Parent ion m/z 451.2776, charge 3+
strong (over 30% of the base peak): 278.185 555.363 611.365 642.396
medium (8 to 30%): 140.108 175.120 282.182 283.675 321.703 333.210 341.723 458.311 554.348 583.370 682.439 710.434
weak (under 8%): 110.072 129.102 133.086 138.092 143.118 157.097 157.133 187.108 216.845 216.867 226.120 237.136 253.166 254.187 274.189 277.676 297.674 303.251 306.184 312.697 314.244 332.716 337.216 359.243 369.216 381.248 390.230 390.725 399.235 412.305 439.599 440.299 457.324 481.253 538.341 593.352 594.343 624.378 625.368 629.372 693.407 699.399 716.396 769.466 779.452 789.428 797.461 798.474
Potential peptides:
1. IRGINGVSPK[+56.0262]VR (0.90)
Modified residues: propionylation on K10
Calculated mass: 1350.8096 Da
Precursor mass error: +1.0 ppm
Matched intensity: 79%
Bonds covered: 8 of 11
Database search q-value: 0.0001
Organism: Homo sapiens
What each peak is:
- y(5), 642.40
- b(6), 611.37
- y(4), 555.36
- y(4)++, 278.19
- a(7), 682.44
- a(6), 583.37
- b(7), 710.43
- y(3), 458.31
- y(1), 175.12
- y(5)++, 321.70
- b(5), 554.35
- int PK[+56.0262], 282.18
- y(4)-NH3, 538.34
- b(6)-NH3++, 297.67
- b(8)-NH3++, 390.73
- y(2), 274.19
- b(6)++, 306.18
- int GV-CO, 129.10
- b(6)-H2O, 593.35
- y(5)-NH3, 625.37
- b(7)-NH3, 693.41
- b(2)-NH3, 253.17
- b(4), 440.30
- b(8)++, 399.24
- b(8), 797.46
- int GV, 157.10
- a(4), 412.31
- y(5)-H2O++, 312.70
- b(8)-H2O, 779.45
- int VS, 187.11
- int SPK[+56.0262], 369.22
- int PK[+56.0262]V, 381.25
- b(6)-NH3, 594.34
- b(5)++, 277.68
- int PK[+56.0262]-CO, 254.19
- b(8)-H2O++, 390.23
- y(5)-H2O, 624.38

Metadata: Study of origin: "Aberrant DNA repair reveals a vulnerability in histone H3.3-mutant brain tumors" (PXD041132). The sample was obtained from Homo sapiens. Digest: trypsin. Acquisition details: instrument Q Exactive HF, fragmentation HCD.